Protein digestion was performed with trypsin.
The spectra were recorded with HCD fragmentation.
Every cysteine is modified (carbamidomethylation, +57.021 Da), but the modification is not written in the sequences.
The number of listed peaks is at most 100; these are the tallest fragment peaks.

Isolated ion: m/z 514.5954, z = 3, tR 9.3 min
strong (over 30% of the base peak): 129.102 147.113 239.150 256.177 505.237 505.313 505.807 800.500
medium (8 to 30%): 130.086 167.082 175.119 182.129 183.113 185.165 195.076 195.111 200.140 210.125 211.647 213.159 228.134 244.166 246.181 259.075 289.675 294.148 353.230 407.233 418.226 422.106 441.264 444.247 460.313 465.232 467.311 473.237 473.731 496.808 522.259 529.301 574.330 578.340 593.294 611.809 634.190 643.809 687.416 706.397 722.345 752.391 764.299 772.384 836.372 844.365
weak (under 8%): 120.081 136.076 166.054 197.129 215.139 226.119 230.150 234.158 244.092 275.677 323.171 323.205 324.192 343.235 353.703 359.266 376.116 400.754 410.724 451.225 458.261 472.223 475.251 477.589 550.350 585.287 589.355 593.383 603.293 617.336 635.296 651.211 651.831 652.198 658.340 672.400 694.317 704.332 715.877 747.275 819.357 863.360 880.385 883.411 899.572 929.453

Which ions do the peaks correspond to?
| m/z | ion |
|---|---|
| 147.113 | y1 +K |
| 294.148 | y2 +M[Oxidation] |
| 407.233 | y3 +L |
| 522.259 | y4 +D |
| 593.294 | y5 +A |
| 722.345 | y6 +E |
| 836.372 | y7 +N |
| 643.809 | y11^2 |
| 256.177 | b2 +VR |
| 353.230 | b3 +P |
| 578.340 | b5 +PQ |
| 289.675 | b5^2 |
| 706.397 | b6 +Q |
| 353.703 | b6^2 |
| 410.724 | b7^2 +N |
| 475.251 | b8^2 +E |
| 129.102 | y1-18 |
| 130.086 | y1-17 |
| 230.150 | y2-64 |
| 343.235 | y3-64 |
| 458.261 | y4-64 |
| 505.237 | y4-17 |
| 529.301 | y5-64 |
| 658.340 | y6-64 |
| 704.332 | y6-18 |
| 772.384 | y7-64 |
| 819.357 | y7-17 |
| 611.809 | y11-64^2 |
| 635.296 | y11-17^2 |
| 239.150 | b2-17 |
| 550.350 | a5 |
| 323.171 | PPQ internal |
| 694.317 | PPQQNE internal |

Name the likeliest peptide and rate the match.
VRPPQQNEADLM[Oxidation]K (secure)